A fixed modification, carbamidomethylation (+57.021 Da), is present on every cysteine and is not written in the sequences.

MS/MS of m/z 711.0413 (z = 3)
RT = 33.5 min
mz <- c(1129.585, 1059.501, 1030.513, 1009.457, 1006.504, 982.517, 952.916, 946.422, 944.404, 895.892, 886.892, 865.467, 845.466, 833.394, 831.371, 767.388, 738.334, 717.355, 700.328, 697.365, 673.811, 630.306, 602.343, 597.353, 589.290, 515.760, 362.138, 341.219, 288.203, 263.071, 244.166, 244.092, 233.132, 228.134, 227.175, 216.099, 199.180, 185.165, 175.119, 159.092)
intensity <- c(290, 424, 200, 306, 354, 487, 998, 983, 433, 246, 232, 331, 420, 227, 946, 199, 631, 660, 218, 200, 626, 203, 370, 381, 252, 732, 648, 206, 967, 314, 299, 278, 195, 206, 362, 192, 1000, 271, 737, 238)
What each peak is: 159.09 = imm(W), 175.12 = y1, 288.20 = y2, 597.35 = b5, 602.34 = y4, 700.33 = y5-17, 717.36 = y5, 845.47 = y6, 865.47 = b8, 982.52 = y7, 1129.59 = y8
Rank 1: RNNVIPNGHFHKDWQIR - almost certain
Mods: none; Calculated mass: 2130.0984 Da; Error: +1.7 ppm; Intensity explained: 30%; Bond coverage: 9 of 16; Protein match: 60S ribosomal protein L13 (DPMN_177720, A0A9D4IKG3); Residues: 5-21; Taxon: Dreissena polymorpha; Neutral mass: 2130.102 Da; Residues whose order the peaks leave open: R1-I5, P6-G8, W14-Q15

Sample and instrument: Organism(s): Dreissena polymorpha. Digestion protease: trypsin. The mass spectrometer was Q Exactive.